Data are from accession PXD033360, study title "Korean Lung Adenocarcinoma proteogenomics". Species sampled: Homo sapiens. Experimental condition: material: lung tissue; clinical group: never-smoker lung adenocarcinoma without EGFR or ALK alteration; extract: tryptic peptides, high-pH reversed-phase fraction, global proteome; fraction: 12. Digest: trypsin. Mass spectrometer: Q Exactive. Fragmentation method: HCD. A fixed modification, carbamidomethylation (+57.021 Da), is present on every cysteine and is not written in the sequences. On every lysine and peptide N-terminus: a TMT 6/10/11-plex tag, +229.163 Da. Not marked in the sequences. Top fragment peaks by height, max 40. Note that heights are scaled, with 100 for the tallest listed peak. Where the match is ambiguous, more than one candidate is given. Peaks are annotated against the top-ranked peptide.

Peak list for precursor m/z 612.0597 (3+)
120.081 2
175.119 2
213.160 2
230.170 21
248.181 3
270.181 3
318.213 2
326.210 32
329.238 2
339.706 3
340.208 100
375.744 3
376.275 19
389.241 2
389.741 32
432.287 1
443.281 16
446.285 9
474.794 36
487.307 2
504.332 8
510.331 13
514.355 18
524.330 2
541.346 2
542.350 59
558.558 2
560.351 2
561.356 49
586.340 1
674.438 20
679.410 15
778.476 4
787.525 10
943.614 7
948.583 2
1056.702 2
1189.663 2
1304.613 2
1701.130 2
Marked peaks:
y1	376.275
y2	504.332
y3	561.356
y4	674.438
y5	787.525
y7	943.614
y8	1056.702
b1	329.238
b2	443.281
b3	542.350
b4	679.410
b4^2	340.208
b5	778.476
b5^2	389.741
b6^2	446.285
b7	948.583
b7^2	474.794
b8^2	524.330
y2-17	487.307
a3	514.355
int(VL)	213.160
int(VLG)	270.181
whole tag	230.170
Potential peptides: {"VNVHVLGVLLGQK": "almost certain, 99%"}
PTMs: only the fixed ones
Molecular formula: C79[13C]8H150N20[15N]2O20
Theoretical neutral mass: 1833.1606 Da
Error: -1.8 ppm
Share of listed intensity explained: 86%
Bond coverage: 12 of 12
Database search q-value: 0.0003
Species: Homo sapiens
Residues the ladder does not order: none